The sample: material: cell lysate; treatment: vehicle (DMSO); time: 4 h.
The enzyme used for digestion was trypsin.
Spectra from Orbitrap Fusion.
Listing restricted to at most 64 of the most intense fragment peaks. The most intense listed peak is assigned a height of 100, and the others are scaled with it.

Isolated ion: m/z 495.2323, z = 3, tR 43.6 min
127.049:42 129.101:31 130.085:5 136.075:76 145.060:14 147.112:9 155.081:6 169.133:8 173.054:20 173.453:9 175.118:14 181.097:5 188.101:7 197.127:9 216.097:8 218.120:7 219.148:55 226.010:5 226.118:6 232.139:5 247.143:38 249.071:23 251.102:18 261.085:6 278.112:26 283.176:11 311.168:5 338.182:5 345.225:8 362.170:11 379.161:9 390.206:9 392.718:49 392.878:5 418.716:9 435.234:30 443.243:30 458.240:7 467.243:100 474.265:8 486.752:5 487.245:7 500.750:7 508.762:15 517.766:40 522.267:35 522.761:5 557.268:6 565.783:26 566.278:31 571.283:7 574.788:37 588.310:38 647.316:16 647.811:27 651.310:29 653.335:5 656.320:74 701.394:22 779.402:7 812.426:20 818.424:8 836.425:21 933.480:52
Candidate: GDYNTPGKESPYR, near certain
Chemical formula: C64H94N18O23; Calculated monoisotopic mass: 1482.6739 Da; Precursor mass error: +0.8 ppm; Matched intensity: 60%; Bonds covered: 11 of 12; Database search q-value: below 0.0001; Protein: Glutamine--tRNA ligase (glnS, C0CXL0); Position in protein: 171-183; Organism: [Clostridium] asparagiforme; Neutral mass: 1482.675 Da
Fragment matches: imm. Y 136.08; a2 145.06; internal PG 155.08; b2 173.05; y1 175.12; internal NT-CO 188.10; internal NT 216.10; y3^2 218.12; internal YN 278.11; internal PGK 283.18; y2 338.18; internal YNT 379.16; y6^2 390.21; y7^2 418.72; y3 435.23; y8-H2O^2 458.24; y8^2 467.24; y9-H2O^2 508.76; y9^2 517.77; y4 522.27; y10-H2O^2 565.78; y10-NH3^2 566.28; y10^2 574.79; y11-H2O^2 647.32; y11-NH3^2 647.81; y5 651.31; y11^2 656.32; y6 779.40; y7 836.43; y8 933.48